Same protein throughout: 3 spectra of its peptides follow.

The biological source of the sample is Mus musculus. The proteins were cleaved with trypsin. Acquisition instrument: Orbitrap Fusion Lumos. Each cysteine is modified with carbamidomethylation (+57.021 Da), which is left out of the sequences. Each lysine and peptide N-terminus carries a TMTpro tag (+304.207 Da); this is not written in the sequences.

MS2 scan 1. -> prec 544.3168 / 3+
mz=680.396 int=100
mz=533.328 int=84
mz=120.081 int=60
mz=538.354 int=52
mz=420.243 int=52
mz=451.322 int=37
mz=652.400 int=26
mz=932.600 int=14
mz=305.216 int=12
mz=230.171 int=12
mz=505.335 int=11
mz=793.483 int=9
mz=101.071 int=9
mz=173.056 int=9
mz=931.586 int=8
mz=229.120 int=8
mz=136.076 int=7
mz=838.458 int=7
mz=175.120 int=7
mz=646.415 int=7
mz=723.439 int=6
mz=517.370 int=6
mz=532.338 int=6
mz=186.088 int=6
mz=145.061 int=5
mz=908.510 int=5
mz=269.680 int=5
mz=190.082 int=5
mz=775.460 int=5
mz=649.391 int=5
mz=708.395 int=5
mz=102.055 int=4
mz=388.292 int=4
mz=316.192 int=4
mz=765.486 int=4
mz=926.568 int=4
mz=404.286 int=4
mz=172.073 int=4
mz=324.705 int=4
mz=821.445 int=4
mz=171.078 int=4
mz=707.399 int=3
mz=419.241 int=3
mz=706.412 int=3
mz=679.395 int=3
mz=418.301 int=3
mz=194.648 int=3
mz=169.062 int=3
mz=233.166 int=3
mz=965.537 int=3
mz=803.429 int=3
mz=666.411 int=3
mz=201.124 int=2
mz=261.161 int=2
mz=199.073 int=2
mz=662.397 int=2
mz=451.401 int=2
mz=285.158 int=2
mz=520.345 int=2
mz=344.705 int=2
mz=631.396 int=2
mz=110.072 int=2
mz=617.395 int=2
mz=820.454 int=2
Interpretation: DLFIDGQSK 99%
Labelled peaks:
b3	680.396
b2	533.328
imm F	120.081
y2	538.354
b1	420.243
y1	451.322
a3	652.400
whole tag	305.216
a2	505.335
b4	793.483
imm Q	101.071
internal-DG	173.056
internal-ID	229.120
y5	838.458
y4	723.439
internal-GQ	186.088
internal-DG-CO	145.061
b5	908.510
y2²⁺	269.680
y3-NH3	649.391
a4	765.486
y3-H2O²⁺	324.705
y5-NH3	821.445
y4-NH3	706.412
internal-LF-CO	233.166
b6	965.537
y3	666.411
internal-ID-CO	201.124
internal-LF	261.161
y2-H2O	520.345
y5-H2O	820.454

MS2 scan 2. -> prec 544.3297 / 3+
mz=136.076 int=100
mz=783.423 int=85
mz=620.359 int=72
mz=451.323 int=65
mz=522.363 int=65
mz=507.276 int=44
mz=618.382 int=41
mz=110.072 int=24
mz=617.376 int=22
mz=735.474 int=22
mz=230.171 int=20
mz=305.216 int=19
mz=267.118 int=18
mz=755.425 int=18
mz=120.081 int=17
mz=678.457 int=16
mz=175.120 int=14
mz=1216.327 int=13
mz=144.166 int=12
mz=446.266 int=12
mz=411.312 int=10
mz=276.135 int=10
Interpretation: SDLYIGGVAK 99%
Labelled peaks:
imm Y	136.076
b4	783.423
b3	620.359
y1	451.323
y2	522.363
b2	507.276
y5	735.474
whole tag	305.216
a4	755.425
y4	678.457

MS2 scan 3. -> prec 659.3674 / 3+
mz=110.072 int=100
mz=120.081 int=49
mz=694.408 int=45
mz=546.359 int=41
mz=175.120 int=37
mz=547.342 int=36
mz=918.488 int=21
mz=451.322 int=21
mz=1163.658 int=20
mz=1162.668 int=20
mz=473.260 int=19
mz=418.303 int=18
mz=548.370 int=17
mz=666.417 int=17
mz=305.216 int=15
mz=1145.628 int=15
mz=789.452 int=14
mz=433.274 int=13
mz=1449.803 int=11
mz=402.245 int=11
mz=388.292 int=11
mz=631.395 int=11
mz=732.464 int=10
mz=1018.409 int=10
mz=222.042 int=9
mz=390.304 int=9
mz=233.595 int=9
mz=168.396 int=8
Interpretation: LEFHNIETGIITER 99%
Labelled peaks:
imm H	110.072
imm F	120.081
b3	694.408
y1	175.120
b2	547.342
y8	918.488
b5²⁺	473.260
b1	418.303
a3	666.417
whole tag	305.216
y10	1145.628
y7	789.452
a1	390.304

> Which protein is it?
Neurexin-1 (Nrxn1, Q9CS84).